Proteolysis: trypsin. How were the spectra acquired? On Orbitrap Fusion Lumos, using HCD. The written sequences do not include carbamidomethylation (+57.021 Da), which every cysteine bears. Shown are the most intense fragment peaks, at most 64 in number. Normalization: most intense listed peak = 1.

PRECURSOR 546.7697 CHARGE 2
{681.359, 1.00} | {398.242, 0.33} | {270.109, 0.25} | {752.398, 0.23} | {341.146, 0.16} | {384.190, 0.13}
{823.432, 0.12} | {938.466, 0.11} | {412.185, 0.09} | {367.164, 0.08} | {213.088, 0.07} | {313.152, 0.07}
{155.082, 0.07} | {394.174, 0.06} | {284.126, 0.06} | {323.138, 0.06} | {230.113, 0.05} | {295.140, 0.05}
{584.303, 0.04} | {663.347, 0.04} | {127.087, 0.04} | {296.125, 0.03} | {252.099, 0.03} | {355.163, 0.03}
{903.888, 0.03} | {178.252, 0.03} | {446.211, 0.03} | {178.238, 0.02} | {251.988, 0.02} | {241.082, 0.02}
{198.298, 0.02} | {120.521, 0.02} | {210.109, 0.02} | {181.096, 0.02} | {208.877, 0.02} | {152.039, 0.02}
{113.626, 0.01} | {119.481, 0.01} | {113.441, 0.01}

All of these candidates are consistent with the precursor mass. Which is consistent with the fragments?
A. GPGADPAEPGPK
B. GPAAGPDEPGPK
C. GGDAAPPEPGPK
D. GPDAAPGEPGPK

D

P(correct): 0.99
Peaks accounted for: y7 = 681.359 | y4 = 398.242 | b3 = 270.109 | y8 = 752.398 | b4 = 341.146 | a5 = 384.190 | y9 = 823.432 | y10 = 938.466 | b5 = 412.185 | int(PD) = 213.088 | a4 = 313.152 | b2 = 155.082 | b5-H2O = 394.174 | int(PDA) = 284.126 | b4-H2O = 323.138 | y6 = 584.303 | y7-H2O = 663.347 | a2 = 127.087 | b3-H2O = 252.099 | int(PDAA) = 355.163